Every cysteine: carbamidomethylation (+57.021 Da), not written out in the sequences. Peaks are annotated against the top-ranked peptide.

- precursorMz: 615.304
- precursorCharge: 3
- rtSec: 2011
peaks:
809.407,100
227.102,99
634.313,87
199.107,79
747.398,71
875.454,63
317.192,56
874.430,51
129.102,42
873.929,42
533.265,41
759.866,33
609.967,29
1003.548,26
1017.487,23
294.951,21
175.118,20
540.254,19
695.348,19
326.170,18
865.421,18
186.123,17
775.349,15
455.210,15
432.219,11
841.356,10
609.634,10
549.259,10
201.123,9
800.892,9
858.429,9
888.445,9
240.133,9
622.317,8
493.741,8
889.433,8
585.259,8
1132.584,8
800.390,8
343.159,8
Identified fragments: 175.118 -> y1 +R | 317.192 -> y3 +AA | 432.219 -> y4 +D | 533.265 -> y5 +T | 634.313 -> y6 +T | 747.398 -> y7 +L | 875.454 -> y8 +Q | 1003.548 -> y9 +K | 1132.584 -> y10 +E | 695.348 -> y12(2+) +EQ | 759.866 -> y13(2+) +E | 809.407 -> y14(2+) +V | 873.929 -> y15(2+) +E | 227.102 -> b2 +PE | 326.170 -> b3 +V | 455.210 -> b4 +E | 841.356 -> b7 +EQE | 549.259 -> b9(2+) +KQ | 858.429 -> y8-NH3 | 622.317 -> y11-NH3(2+) | 800.892 -> y14-NH3(2+) | 540.254 -> b9-H2O(2+) | 199.107 -> a2 | 874.430 -> y15(2+) iso1
Peptide: PEVEEQEKQLTTDAAR, 0.99
Formula: C76H126N22O31 | Calculated mass: 1842.8959 Da | Matched intensity: 79% | Bonds covered: 13 of 15 | Neutral mass: 1842.890 Da | Order taken from the database: E5-Q6

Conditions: The biological source of the sample is Homo sapiens. MS2 fragmentation method: HCD.